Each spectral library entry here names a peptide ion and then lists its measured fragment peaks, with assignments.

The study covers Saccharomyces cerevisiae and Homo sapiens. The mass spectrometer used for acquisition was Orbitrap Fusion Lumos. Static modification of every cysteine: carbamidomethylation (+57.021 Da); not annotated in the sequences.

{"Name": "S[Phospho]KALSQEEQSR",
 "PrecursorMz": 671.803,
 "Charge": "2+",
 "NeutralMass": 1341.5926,
 "peakList": [[129.1020, 5], [134.0325, 2], [136.0615, 3], [152.0566, 3], [153.2997, 1], [158.9637, 3], [164.9203, 1], [174.0386, 2], [175.1185, 2, "y1"], [178.2602, 1], [198.1234, 11, "b2-98"], [217.1177, 1], [222.1216, 1], [241.1656, 1], [251.1498, 3], [252.1339, 2], [258.6140, 1], [269.1604, 28, "b3-98"], [296.1004, 2, "b2"], [307.6315, 2], [314.5961, 1], [328.0293, 1], [340.0299, 1], [345.0216, 1], [353.1437, 1], [361.0265, 2], [382.2448, 4, "b4-98"], [469.2739, 1, "b5-98"], [519.2510, 3, "y4"], [573.2925, 2], [588.3050, 3, "y10^2+"], [596.7877, 2], [613.3013, 1], [613.8094, 3], [614.3036, 5], [622.3058, 3], [622.8146, 100, "p-98^2+"], [648.2924, 4, "y5"], [662.7970, 2, "p-18^2+"], [707.5574, 1], [729.1352, 1], [776.3511, 5, "y6"], [788.6949, 2], [794.4339, 1], [863.3836, 24, "y7"], [958.0831, 1], [958.4528, 2, "y8-18"], [976.4678, 49, "y8"], [976.9427, 1], [983.4821, 2, "b9-98"], [993.8724, 1], [1047.5048, 21, "y9"]]}
How sure: 0.99

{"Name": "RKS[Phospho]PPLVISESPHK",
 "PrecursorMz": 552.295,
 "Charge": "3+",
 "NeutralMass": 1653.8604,
 "peakList": [[136.0614, 20], [136.0755, 13], [147.1125, 19, "y1"], [152.0565, 25], [175.1185, 9], [178.2717, 38], [182.5631, 7], [183.1488, 9], [185.1642, 10], [192.7415, 8], [207.1127, 13], [221.0842, 12], [223.0811, 8], [223.8918, 8], [225.0419, 9], [235.1069, 10], [239.0945, 27], [241.0914, 14], [290.2896, 8], [290.3492, 8], [331.2107, 48, "b6-98^2+"], [331.2317, 11], [341.5321, 8], [354.2240, 26, "b3-98"], [355.0674, 9], [366.2010, 22], [366.7467, 14], [380.1982, 13, "b6^2+"], [380.7448, 40, "b7-98^2+"], [381.2233, 18, "y3"], [415.7353, 38], [422.7428, 10], [423.2033, 13], [429.7339, 13, "b7^2+"], [437.2902, 9, "b8-98^2+"], [438.7838, 8], [454.2660, 29], [468.2548, 11, "y4"], [472.2796, 16], [479.7446, 9], [481.2443, 25], [503.2573, 11], [503.8110, 90], [512.8187, 10], [520.5706, 11], [534.7656, 11], [597.2975, 12, "y5"], [602.3408, 16, "y11^2+"], [637.0743, 11], [661.4133, 13, "b6-98"], [684.3303, 96, "y6"], [686.5602, 10], [747.4207, 11], [759.3889, 19, "b6"], [760.4752, 8, "b7-98"], [774.3665, 11], [779.4074, 10, "y7-18"], [797.4133, 100, "y7"], [819.3937, 14], [850.4869, 9], [858.4552, 23, "b7"], [896.4822, 27, "y8"], [917.3787, 10], [958.4894, 15]]}
How sure: 0.99

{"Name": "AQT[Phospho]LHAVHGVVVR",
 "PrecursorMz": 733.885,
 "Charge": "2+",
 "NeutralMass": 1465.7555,
 "peakList": [[129.1021, 5], [136.0617, 12], [136.1382, 2], [136.1840, 1], [145.4328, 2], [152.0565, 13], [175.1189, 8, "y1"], [183.0764, 2, "b2-17"], [200.1031, 4, "b2"], [220.1800, 1], [233.1653, 3], [238.3338, 1], [250.0925, 2], [265.3880, 2], [279.1340, 4], [282.1606, 2], [283.1401, 12, "b3-98"], [312.0494, 4], [334.1868, 4], [353.1828, 2], [365.7694, 2], [368.2301, 7], [373.2557, 3, "y3"], [381.1167, 3, "b3"], [396.2244, 7, "b4-98"], [403.8182, 2], [461.0840, 2], [466.2057, 3], [487.2883, 15, "y9^2+"], [505.2934, 2], [529.3465, 10, "y5"], [533.2830, 10, "b5-98"], [543.8310, 9, "y10^2+"], [551.2920, 2], [576.3361, 2], [585.3503, 40, "y11-98^2+"], [594.3516, 2], [603.2660, 3, "a5"], [604.3221, 4, "b6-98"], [624.8032, 2], [631.2615, 5, "b5"], [640.3668, 2], [640.8727, 2], [641.3628, 2], [645.3194, 2], [654.3679, 3], [663.3779, 5], [666.4048, 24, "y6"], [675.8906, 3], [676.3865, 10], [684.7874, 13], [684.8966, 100, "p-98^2+"], [693.9006, 11], [702.2977, 3, "b6"], [703.3907, 3, "b7-98"], [712.9939, 2], [765.4716, 13, "y7"], [801.3638, 4, "b7"], [836.5095, 31, "y8"], [840.4457, 3, "b8-98"], [973.5706, 30, "y9"], [999.6226, 2], [1086.6569, 6, "y10"], [1169.6903, 8, "y11-98"]]}
How sure: 0.99

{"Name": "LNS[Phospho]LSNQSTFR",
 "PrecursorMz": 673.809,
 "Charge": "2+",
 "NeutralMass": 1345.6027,
 "peakList": [[119.0906, 10], [121.9090, 10], [128.6887, 10], [129.1019, 47], [134.7136, 10], [136.0614, 100], [147.1124, 15], [152.0564, 79], [175.1183, 21, "y1"], [178.2706, 94], [202.0818, 20], [203.1025, 32], [209.1025, 14], [211.1088, 15, "b2-17"], [221.1374, 17], [244.0914, 14], [248.0762, 16], [297.1552, 30, "b3-98"], [306.0479, 26], [312.0486, 31], [312.1909, 24], [330.0599, 18], [362.1103, 32], [428.7457, 16], [454.1460, 16], [483.7537, 16], [511.2574, 37, "y9-98^2+"], [568.2780, 19, "y10-98^2+"], [624.2866, 23], [638.3243, 23, "y5"], [752.3647, 35, "y6"], [821.3831, 22, "y7-18"], [839.3998, 64, "y7"], [926.7864, 20], [1021.5024, 42, "y9-98"]]}
How sure: 0.95

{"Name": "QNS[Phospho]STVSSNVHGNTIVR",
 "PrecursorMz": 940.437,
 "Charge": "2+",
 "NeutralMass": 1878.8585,
 "peakList": [[152.0493, 5], [152.0564, 100], [153.0400, 4], [166.0720, 4], [175.1187, 10, "y1"], [178.2701, 13], [208.0719, 4], [226.0819, 5, "b2-17"], [248.0775, 9], [274.1864, 4, "y2"], [288.0381, 4], [306.0484, 15], [312.0487, 23], [330.0588, 9], [359.2046, 3], [420.0808, 4], [447.1598, 4], [465.1725, 6], [545.1389, 5], [562.1652, 4], [563.1498, 9], [564.2386, 3], [592.3133, 7, "y11^2+"], [659.3819, 30, "y6"], [662.2171, 6], [727.3676, 4, "y14-17^2+"], [735.8843, 4, "y14^2+"], [761.3877, 3], [770.3955, 7, "y15-98^2+"], [796.4396, 38, "y7"], [827.4182, 4, "y16-98^2+"], [864.9152, 3], [873.4331, 9], [873.9299, 15], [874.4240, 18], [875.3851, 6], [882.4395, 46], [882.9356, 95], [883.8907, 5], [889.4350, 4], [891.4431, 31, "p-98^2+"], [895.5087, 9, "y8"], [913.9160, 5], [922.4195, 3], [922.9179, 8], [923.4143, 13], [931.4286, 41, "p-18^2+"], [931.9241, 81, "p-17^2+"], [969.4199, 5], [1009.5530, 7, "y9"], [1073.5216, 5], [1096.5842, 19, "y10"], [1106.4877, 4], [1165.6000, 5, "y11-18"], [1183.6138, 49, "y11"], [1204.4604, 4, "b11-17"], [1239.6007, 6], [1257.5988, 6], [1282.6813, 10, "y12"], [1383.7300, 7, "y13"], [1470.7570, 7, "y14"], [1539.7811, 5, "y15-98"], [1590.7542, 4], [1814.2527, 3]]}
How sure: 0.95